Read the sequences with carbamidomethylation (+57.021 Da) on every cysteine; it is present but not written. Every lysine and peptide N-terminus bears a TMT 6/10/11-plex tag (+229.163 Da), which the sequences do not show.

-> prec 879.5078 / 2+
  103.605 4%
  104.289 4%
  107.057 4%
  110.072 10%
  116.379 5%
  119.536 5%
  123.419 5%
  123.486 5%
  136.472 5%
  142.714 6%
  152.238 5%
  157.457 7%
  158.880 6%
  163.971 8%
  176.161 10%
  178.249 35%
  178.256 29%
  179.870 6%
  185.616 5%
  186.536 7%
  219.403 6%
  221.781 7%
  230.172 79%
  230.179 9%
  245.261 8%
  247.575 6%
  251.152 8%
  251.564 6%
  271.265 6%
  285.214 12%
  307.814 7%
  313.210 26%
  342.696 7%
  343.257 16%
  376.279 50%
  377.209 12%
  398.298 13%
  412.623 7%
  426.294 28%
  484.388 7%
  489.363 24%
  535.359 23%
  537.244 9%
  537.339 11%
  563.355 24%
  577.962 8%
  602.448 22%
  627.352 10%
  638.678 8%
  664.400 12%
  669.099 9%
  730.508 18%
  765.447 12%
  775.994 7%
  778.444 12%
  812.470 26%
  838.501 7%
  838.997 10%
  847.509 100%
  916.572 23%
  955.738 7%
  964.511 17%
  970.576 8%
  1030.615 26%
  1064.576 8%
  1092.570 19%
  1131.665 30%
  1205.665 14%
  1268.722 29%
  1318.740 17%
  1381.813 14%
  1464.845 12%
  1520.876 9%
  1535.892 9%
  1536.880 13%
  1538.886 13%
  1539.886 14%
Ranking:
1. M[+15.9949]LHTNGEQLLK [confident, 99%]
Chemical formula: C71[13C]8H134N18[15N]2O22S
Mass error: +5.6 ppm
Explained intensity: 51%
From protein: Beta-lactamase domain protein (Dhaf_0271, B8G0S0)
Taxon: Desulfitobacterium hafniense
Order taken from the database: G6-E7
Peaks accounted for: 376.279: y1; 489.363: y2; 602.448: y3; 730.508: y4; 916.572: y6; 1030.615: y7; 1131.665: y8; 1268.722: y9; 1381.813: y10; 377.209: b1; 627.352: b3; 426.294: b2-CH4SO; 563.355: b3-CH4SO; 664.400: b4-CH4SO; 778.444: b5-CH4SO; 964.511: b7-CH4SO; 1092.570: b8-CH4SO; 1318.740: b10-CH4SO; 847.509: precursor-CH4SO(2+); 110.072: H immonium; 230.172: whole tag

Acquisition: The sample was taken from Desulfitobacterium hafniense DCB-2. Enzymatic digestion was performed using trypsin. The peptide ions were fragmented by HCD; the mass spectrometer was Orbitrap Fusion Lumos.